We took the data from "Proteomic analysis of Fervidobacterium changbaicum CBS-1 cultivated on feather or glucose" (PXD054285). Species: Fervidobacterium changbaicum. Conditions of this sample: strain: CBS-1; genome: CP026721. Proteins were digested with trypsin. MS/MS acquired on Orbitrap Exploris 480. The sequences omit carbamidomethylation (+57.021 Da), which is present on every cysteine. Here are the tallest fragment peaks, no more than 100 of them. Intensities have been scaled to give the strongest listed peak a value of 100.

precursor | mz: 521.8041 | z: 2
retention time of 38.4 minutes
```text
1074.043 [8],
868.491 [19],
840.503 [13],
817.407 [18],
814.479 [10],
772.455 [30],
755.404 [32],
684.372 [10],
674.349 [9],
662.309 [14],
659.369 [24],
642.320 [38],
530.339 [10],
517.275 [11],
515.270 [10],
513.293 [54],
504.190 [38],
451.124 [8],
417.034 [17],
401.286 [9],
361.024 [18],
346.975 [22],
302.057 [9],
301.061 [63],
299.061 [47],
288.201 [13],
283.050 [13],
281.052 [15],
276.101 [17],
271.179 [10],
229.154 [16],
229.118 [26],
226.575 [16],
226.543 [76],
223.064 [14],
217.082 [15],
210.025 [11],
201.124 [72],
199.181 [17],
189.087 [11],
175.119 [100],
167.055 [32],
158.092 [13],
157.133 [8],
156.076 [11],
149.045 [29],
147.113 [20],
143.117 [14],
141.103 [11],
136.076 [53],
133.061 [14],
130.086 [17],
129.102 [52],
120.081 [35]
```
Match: NRLEEIIR (0.99)
Intensity explained: 27% | Backbone bonds with an ion: 6 of 7 | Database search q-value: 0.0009 | Protein match: Chaperone protein DnaK (dnaK, A0ABX5QS20) | Location: 543-550 | Order taken from the database: N1-R2
Marked peaks:
  158.092 y1-NH3+
  175.119 y1+
  271.179 y2-NH3+
  288.201 y2+
  401.286 y3+
  513.293 precursor-NH3++
  530.339 y4+
  642.320 b5+
  659.369 y5+
  755.404 b6+
  772.455 y6+
  868.491 b7+